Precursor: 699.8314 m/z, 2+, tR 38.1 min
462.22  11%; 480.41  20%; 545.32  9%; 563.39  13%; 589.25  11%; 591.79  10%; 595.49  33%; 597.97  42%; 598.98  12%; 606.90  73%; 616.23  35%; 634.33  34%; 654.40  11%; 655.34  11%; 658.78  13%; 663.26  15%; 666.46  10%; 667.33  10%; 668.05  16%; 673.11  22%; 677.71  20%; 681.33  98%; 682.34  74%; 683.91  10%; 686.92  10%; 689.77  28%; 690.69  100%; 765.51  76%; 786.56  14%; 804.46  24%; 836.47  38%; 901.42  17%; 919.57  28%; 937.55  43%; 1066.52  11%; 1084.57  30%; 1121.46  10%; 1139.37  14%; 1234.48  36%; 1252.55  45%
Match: GEQM(+15.99)TAGLDGYIK (prob. 0.99)
PTMs: oxidation on M4 | Molecular formula: C59H95N15O22S | Error: -1.0 ppm | Matched intensity: 60% | Backbone bonds with an ion: 9 of 12 | Precursor neutral mass: 1397.648 Da
Fragment annotation: 480.41 -> y4 | 595.49 -> y5 +D | 765.51 -> y7 +GL | 836.47 -> y8 +A | 937.55 -> y9 +T | 1084.57 -> y10 +M(+15.99) | 606.90 -> y11^2 +Q | 462.22 -> b4 | 563.39 -> b5 +T | 634.33 -> b6 +A | 804.46 -> b8 +GL | 1139.37 -> b11 +DGY | 1252.55 -> b12 +I | 1066.52 -> y10-18 | 545.32 -> b5-18 | 616.23 -> b6-18 | 786.56 -> b8-18 | 901.42 -> b9-18 | 1121.46 -> b11-18 | 919.57 -> b9 or y9-18 | 690.69 -> p-18^2

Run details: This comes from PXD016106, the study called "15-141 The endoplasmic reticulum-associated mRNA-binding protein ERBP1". The analysed material came from Trypanosoma brucei. Sample conditions: material: bloodstream-form cells, affinity-purified protein complexes; extract: tandem affinity purification eluate. Cleavage enzyme: trypsin. Instrument: LTQ Orbitrap (fragmentation by CID). Low-resolution MS/MS; allow 0.5 m/z on fragment masses.